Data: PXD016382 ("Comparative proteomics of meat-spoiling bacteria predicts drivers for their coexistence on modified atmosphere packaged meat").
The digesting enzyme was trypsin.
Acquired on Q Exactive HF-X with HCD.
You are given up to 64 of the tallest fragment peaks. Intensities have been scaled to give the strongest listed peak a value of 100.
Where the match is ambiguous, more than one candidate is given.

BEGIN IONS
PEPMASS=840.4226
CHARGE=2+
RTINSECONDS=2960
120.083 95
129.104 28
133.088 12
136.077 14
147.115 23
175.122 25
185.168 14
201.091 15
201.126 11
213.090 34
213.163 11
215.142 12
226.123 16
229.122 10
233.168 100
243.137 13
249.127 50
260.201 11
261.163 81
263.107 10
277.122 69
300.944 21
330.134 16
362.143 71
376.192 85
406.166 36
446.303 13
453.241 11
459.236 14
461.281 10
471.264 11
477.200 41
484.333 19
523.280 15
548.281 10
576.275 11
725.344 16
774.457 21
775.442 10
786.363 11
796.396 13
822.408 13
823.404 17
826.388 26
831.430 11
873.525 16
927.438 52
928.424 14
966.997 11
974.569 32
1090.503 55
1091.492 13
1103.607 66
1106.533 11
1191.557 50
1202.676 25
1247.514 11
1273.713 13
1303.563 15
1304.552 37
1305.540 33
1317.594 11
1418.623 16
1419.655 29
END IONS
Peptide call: IFDLTYTTSDSTTSK
Assignment confidence: 0.90
Modifications: none | Theoretical neutral mass: 1678.7938 Da | Matched intensity: 40% | Species: Brochothrix thermosphacta | Stretches of unproven order: I1-F2, S9-D10, S11-S14
Explained peaks: a2 at 233.168; imm. F at 120.083; b3 at 376.192; b2 at 261.163; y10 at 1090.503; y9 at 927.438; y11 at 1191.557; y13 at 1419.655; y1-H2O at 129.104; y8 at 826.388; y1 at 147.115; y7 at 725.344; y5 at 523.280; imm. Y at 136.077; b4-H2O at 471.264
Another precursor seems to contribute: FEEAVETVQEASVLK, 2+, precursor 839.95. Ions: y2 at 260.201; b2 at 277.122; b3 at 406.166; y4 at 446.303; b5 at 576.275; y9 at 974.569; y10 at 1103.607; y11 at 1202.676; y12 at 1273.713